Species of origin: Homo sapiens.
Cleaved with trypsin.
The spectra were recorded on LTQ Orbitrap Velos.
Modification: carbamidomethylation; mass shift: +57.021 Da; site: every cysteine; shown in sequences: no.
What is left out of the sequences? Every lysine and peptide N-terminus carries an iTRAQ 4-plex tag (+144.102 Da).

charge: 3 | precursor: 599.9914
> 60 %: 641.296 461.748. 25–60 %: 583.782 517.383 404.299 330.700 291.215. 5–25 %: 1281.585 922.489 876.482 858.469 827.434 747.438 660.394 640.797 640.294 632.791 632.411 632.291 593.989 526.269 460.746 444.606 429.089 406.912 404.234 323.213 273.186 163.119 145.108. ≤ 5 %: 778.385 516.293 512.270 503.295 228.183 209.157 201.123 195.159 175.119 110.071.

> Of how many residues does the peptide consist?
11 amino acid residues.

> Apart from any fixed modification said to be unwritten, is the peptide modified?
Modifications to report: none.

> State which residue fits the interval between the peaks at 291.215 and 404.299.
gap=113.084; residue=leucine or isoleucine (L/I); residue mass=113.084

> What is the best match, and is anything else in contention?
KQDFDEDDILK (0.99)

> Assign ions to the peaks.
cleaved tag = 145.108, b1 2+ = 209.157, b2 2+ = 273.186, y1 = 291.215, b3 2+ = 330.700, b4 2+ = 404.234, y2 = 404.299, b5 2+ = 461.748, y3 = 517.383, b6 2+ = 526.269, b7 2+ = 583.782, p-H2O 3+ = 593.989, b8-H2O 2+ = 632.291, y4 = 632.411, b8-H2O 2+ 13C = 632.791, b8 2+ = 641.296, b3 = 660.394, y5 = 747.438, y6-H2O = 858.469, y6 = 876.482, b5 = 922.489, b8 = 1281.585

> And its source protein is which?
Eukaryotic translation initiation factor 5B (EIF5B, O60841), residues 50 to 60.